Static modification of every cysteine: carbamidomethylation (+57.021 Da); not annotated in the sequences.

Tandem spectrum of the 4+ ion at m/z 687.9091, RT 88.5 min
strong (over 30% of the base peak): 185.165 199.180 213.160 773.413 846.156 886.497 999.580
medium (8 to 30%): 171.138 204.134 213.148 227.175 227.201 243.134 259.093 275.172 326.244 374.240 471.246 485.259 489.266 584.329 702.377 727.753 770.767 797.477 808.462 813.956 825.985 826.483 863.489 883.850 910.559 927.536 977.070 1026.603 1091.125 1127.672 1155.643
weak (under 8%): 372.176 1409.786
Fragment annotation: 204.134 -> y2; 275.172 -> y3; 374.240 -> y4; 489.266 -> y5; 702.377 -> y7; 773.413 -> y8; 886.497 -> y9; 999.580 -> y10; 1127.672 -> y11; 813.956 -> y15++; 863.489 -> y16++; 927.536 -> y17++; 977.070 -> y18++; 1026.603 -> y19++; 1091.125 -> y20++; 727.753 -> y20+++; 1155.643 -> y21++; 770.767 -> y21+++; 808.462 -> y22+++; 846.156 -> y23+++; 883.850 -> y24+++; 213.160 -> b2; 326.244 -> b3; 185.165 -> a2; 199.180 -> int. LL-CO; 227.175 -> int. LL; 243.134 -> int. LE; 259.093 -> int. EE; 372.176 -> int. LEE; 471.246 -> int. LEEV; 485.259 -> int. LLEE
Peptide candidates:
- VLLLEEVVKVIQEEKLLANVDVAGK, 99%
Modifications: none
Theoretical neutral mass: 2747.6048 Da
Precursor mass error: +0.9 ppm
Explained intensity: 88%
Source protein: (S)-3-amino-2-methylpropionate transaminase (Gabat, Q8MYV0)
Residues: 376-400
Protein's organism: Drosophila melanogaster

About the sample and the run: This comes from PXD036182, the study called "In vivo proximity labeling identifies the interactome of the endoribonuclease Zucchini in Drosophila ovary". The sample was obtained from Drosophila melanogaster. Sample details: material: ovary; extract: streptavidin-enriched biotinylated peptides. Proteolysis: trypsin. Data were collected with HCD fragmentation on Orbitrap Eclipse.